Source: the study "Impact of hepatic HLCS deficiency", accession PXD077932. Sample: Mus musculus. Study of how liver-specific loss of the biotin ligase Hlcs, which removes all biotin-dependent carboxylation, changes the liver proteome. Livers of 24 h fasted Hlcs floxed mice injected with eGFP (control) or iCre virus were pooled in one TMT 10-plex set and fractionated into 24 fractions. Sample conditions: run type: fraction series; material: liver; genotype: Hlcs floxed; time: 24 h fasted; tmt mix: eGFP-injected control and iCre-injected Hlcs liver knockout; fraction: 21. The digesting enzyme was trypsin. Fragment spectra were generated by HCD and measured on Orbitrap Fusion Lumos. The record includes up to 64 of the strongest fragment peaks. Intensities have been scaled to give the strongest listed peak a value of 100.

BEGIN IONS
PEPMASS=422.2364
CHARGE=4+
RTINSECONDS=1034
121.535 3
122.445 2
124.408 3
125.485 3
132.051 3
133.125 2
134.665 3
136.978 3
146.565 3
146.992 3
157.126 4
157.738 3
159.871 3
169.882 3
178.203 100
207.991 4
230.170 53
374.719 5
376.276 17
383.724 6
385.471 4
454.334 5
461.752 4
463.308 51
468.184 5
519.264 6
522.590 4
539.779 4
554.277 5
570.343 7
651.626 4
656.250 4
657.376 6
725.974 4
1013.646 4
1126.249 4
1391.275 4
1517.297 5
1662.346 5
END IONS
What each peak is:
tag ion: 230.170
y1: 376.276
b6^2: 461.752
y2: 463.308
internal DSHQ: 468.184
b7^2: 519.264
b3: 570.343
b4: 657.376
Best candidate: K[TMT6plex]PDSHQDSVSK[TMT6plex]
Estimated confidence: moderate, 80%
Runners-up: [TMT6plex]-KPDSHQDSVSK[TMT6plex] (very low, 10%)
Protein match: WASH complex subunit 2 (Washc2, Q6PGL7)
Position in protein: 1213-1223
Organism: Mus musculus